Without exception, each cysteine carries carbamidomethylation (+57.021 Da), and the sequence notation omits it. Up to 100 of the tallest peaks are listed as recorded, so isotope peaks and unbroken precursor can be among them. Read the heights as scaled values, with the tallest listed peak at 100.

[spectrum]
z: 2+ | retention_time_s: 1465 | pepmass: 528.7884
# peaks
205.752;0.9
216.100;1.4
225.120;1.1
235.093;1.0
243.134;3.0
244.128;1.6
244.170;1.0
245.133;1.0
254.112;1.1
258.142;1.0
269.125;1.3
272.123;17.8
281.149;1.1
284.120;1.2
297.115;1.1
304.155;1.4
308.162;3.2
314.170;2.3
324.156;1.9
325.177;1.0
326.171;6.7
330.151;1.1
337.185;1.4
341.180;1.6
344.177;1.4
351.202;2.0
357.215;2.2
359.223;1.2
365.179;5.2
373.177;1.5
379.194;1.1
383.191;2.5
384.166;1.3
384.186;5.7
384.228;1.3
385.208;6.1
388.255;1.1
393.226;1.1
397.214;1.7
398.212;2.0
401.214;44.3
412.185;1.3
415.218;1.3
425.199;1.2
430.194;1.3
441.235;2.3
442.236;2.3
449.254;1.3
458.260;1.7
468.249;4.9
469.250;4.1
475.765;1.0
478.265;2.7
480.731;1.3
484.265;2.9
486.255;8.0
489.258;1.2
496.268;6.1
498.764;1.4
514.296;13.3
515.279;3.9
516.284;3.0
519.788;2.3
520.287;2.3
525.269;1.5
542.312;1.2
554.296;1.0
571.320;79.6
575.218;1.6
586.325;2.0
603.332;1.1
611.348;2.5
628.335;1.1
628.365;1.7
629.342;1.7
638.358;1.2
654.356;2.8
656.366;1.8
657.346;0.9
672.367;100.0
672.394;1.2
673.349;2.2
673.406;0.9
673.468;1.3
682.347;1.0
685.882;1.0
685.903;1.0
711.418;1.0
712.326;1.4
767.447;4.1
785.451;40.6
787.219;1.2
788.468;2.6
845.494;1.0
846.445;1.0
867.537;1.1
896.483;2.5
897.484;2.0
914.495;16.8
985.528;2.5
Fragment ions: y6 at 672.367 | y5 at 571.320 | y3 at 401.214 | y7 at 785.451 | b3 at 272.123 | y8 at 914.495 | y4 at 514.296 | b5 at 486.255 | b4 at 385.208 | y3-NH3 at 384.186 | b5-H2O at 468.249 | y7-H2O at 767.447 | internal-EL at 243.134 | y9-H2O^2 at 484.265 | y6-H2O at 654.356 | y8-H2O at 896.483 | y9 at 985.528 | internal-AEL at 314.170 | parent-H2O^2 at 519.788 | parent-H2O^2 isotope at 520.287 | a4 at 357.215 | y8-H2O isotope at 897.484 | b7 at 656.366 | a5 at 458.260 | a7 at 628.365 | a3 at 244.128 | b6-H2O at 525.269 | y7-H2O^2 at 384.228 | internal-AELT at 415.218 | b7-H2O at 638.358 | b3-H2O at 254.112 | y7^2 at 393.226 | y5-NH3 at 554.296
Sequences that fit:
#1 AAELTGLPER: confident, 99%
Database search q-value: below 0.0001
Species: Brucella abortus
Measured neutral mass: 1055.562 Da
Stretches of unproven order: P8-R10

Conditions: The sample is from Brucella abortus. Sample conditions: material: cell lysate; extract: Strep-tag affinity pull-down of MpcA (MagStrep XT beads). Cleaved with trypsin. Spectra were acquired on timsTOF Pro.